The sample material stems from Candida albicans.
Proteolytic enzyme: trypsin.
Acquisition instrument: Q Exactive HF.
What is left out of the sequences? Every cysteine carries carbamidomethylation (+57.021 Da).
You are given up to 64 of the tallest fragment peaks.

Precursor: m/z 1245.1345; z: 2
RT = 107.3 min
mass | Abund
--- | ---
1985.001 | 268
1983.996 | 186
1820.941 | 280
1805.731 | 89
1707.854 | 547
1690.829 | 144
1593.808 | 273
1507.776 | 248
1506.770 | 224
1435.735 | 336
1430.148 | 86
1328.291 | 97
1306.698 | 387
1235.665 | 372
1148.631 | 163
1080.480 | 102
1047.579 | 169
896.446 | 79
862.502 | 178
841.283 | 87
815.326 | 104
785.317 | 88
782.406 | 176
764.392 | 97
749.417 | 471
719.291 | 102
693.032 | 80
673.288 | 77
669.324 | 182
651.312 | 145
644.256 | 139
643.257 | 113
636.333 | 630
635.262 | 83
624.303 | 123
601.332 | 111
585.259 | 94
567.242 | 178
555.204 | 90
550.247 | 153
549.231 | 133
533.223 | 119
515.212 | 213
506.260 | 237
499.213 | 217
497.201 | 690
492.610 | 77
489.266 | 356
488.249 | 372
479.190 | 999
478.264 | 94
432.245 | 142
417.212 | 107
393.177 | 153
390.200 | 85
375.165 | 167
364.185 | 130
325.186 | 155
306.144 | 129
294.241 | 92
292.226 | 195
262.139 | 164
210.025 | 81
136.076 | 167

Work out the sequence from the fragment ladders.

The neutral mass is 2488.254 Da for the 2+ precursor at m/z 1245.1345.

Take water plus a proton (19.018) as the start and read the y series from the C-terminus:
y2 262.139: +243.121 = a gap that may be D + K, or R + S (this step gives no order)
y4 432.245: +170.106 = a gap that may be A + V, or G + L/I (this step gives no order)
y5 489.266: +57.021 = G
y6 636.333: +147.067 = F
y7 749.417: +113.084 = L/I
y8 862.502: +113.085 = L/I
y10 1047.579: +185.077 = a gap that may be A + N, or G + Q (this step gives no order)
y11 1148.631: +101.052 = T
y12 1235.665: +87.034 = S
y13 1306.698: +71.033 = A
y14 1435.735: +129.037 = E
y15 1506.770: +71.035 = A
y16 1593.808: +87.038 = S
y17 1707.854: +114.046 = N
y18 1820.941: +113.087 = L/I
y19 1983.996: +163.055 = Y
Delta (MH+ - last y): 505.27 = a gap that this step does not resolve

Reading the b ions from the N-terminus, with a proton (1.007) as the start:
b 306.144: +305.137 = a gap that this step does not resolve
b 393.177: +87.033 = S
b 506.260: +113.083 = L/I
b 669.324: +163.064 = Y
b 782.406: +113.082 = L/I
b 896.446: +114.040 = N

Reading, N- to C-terminus: [gap 305.137]SLYLNSAEAST[gap 185.077]LLFG[gap 170.106][gap 243.121] (unresolved stretches are given as masses). L is written for L/I.

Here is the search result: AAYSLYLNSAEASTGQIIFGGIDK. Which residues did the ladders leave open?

The gap of 305.137 is AAY, calculated 305.138.
The gap of 185.077 is GQ, calculated 185.080.
The gap of 170.106 is GI, calculated 170.106.
The gap of 243.121 is DK, calculated 243.122.
Its calculated mass is 2488.249 Da, and the precursor gives 2488.254.

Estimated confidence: 0.99
Peak annotations: [(636.333, "y6"), (1707.854, "y17"), (749.417, "y7"), (1306.698, "y13"), (1235.665, "y12"), (488.249, "b5-18"), (489.266, "y5"), (1435.735, "y14"), (1820.941, "y18"), (1593.808, "y16"), (1985.001, "y19 13C"), (1507.776, "y15 13C"), (506.260, "b5"), (1506.770, "y15"), (1983.996, "y19"), (669.324, "b6"), (862.502, "y8"), (782.406, "b7"), (1047.579, "y10"), (136.076, "imm Y"), (375.165, "b4-18"), (262.139, "y2"), (1148.631, "y11"), (393.177, "b4"), (651.312, "b6-18"), (1690.829, "y17-17"), (432.245, "y4"), (364.185, "internal YSL"), (306.144, "b3"), (764.392, "b7-18"), (478.264, "a5"), (896.446, "b8")]